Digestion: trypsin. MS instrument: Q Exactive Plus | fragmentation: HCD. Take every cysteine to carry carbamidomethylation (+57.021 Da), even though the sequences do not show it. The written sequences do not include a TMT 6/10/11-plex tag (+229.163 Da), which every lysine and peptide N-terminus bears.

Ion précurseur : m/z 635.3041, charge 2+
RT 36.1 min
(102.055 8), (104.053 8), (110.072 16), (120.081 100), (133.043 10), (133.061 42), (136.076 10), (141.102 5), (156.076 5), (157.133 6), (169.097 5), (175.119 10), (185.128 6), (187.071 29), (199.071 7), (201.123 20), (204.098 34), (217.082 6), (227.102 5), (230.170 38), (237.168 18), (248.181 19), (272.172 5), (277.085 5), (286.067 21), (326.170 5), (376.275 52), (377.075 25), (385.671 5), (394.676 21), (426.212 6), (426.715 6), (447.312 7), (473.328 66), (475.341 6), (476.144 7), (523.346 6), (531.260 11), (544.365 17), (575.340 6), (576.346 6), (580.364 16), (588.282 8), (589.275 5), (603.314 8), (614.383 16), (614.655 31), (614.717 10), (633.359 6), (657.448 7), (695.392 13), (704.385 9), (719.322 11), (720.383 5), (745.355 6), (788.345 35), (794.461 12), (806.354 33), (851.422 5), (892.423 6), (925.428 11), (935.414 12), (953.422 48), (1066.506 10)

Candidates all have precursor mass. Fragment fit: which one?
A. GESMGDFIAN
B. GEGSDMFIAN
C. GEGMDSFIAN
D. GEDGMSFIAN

It's D: GEDGMSFIAN. Match counts for b and y ions: 5 for A, 5 for B, 6 for C and 8 for D.

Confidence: confident, 99%
Ion assignments: {"102.055": "imm(E)", "104.053": "imm(M)", "120.081": "imm(F)", "133.061": "y1", "187.071": "y2-NH3", "204.098": "y2", "230.170": "whole tag", "531.260": "b3", "588.282": "b4", "719.322": "b5", "788.345": "b6-H2O", "806.354": "b6", "925.428": "a7", "935.414": "b7-H2O", "953.422": "b7", "1066.506": "b8"}